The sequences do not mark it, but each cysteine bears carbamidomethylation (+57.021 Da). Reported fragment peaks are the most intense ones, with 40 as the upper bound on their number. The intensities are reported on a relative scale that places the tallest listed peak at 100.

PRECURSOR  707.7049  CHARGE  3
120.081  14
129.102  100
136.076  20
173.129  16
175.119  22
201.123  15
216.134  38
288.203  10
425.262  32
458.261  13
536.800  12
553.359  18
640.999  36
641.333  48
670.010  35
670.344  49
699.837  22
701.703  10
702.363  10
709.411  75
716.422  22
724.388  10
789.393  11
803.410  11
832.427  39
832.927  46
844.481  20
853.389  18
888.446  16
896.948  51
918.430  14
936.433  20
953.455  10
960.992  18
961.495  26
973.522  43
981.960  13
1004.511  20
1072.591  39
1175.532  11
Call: ISKESEDFIVEQYKHLR (almost certain)
Modifications: none | Calculated mass: 2120.0902 Da | Mass error: +1.2 ppm | Cleavages seen: 14 of 16 | Protein's organism: Homo sapiens
Interpreted peaks:
- y14++, 896.948
- y16+++ isotope, 670.344
- y15+++ isotope, 641.333
- y13++ isotope, 832.927
- y7, 973.522
- y13++, 832.427
- y8, 1072.591
- int. SK, 216.134
- y15+++, 640.999
- y16+++, 670.010
- y3, 425.262
- y15++ isotope, 961.495
- y5, 716.422
- y1, 175.119
- b8, 936.433
- y6, 844.481
- y16++, 1004.511
- imm Y, 136.076
- y15++, 960.992
- y4, 553.359
- a2, 173.129
- b2, 201.123
- imm F, 120.081
- b4, 458.261
- y8++, 536.800
- y11++, 724.388
- y2, 288.203
- p-H2O+++, 701.703

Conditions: This sample is of Homo sapiens origin. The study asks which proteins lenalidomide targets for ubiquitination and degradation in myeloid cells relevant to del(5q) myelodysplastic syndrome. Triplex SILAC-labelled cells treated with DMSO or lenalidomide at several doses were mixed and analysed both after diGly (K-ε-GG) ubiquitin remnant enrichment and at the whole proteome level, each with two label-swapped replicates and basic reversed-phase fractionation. Recorded for this sample: extract: whole proteome; method: triplex SILAC (light/medium/heavy), basic reversed-phase fractionation, Q Exactive; silac mix: light DMSO, medium lenalidomide 1 uM, heavy lenalidomide 10 uM; fraction: 09. The proteins underwent trypsin digestion. These are HCD spectra.